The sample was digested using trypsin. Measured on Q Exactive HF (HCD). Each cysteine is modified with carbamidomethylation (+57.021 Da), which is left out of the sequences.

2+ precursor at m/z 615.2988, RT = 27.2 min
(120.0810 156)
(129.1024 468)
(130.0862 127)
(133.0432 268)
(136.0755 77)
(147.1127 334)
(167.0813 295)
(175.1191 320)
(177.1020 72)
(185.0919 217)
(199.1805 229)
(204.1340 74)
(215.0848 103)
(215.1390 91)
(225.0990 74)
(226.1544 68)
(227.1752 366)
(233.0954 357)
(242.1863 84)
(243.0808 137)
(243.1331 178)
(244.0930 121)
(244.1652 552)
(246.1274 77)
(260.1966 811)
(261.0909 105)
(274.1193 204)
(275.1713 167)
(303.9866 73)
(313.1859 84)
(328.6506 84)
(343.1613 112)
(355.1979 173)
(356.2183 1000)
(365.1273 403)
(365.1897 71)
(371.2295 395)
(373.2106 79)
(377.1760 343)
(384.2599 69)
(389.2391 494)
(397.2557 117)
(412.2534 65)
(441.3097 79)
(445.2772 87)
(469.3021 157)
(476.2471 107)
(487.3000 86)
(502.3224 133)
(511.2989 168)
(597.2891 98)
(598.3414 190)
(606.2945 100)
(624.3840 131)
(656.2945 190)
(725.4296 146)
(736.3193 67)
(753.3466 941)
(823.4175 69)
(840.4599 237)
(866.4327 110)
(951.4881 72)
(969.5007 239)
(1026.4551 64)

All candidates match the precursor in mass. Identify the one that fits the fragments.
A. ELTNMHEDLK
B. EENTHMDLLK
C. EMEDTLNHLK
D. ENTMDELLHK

Answer: C, EMEDTLNHLK. Matched b and y ions per candidate: 3 for A, 2 for B, 9 for C and 3 for D.

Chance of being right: 99%
Identified fragments: {"129.1024": "y1-H2O", "130.0862": "y1-NH3", "147.1127": "y1", "233.0954": "a2", "242.1863": "y2-H2O", "243.0808": "b2-H2O", "260.1966": "y2", "261.0909": "b2", "397.2557": "y3", "476.2471": "y8-H2O 2+", "511.2989": "y4", "606.2945": "precursor-H2O 2+", "624.3840": "y5", "725.4296": "y6", "840.4599": "y7", "951.4881": "y8-H2O", "969.5007": "y8"}
Another precursor seems to contribute: GFCLPPHCSR [z=2] - y1 175.1191, b3 365.1273, y5 656.2945, y6 753.3466, y7 866.4327, y8 1026.4551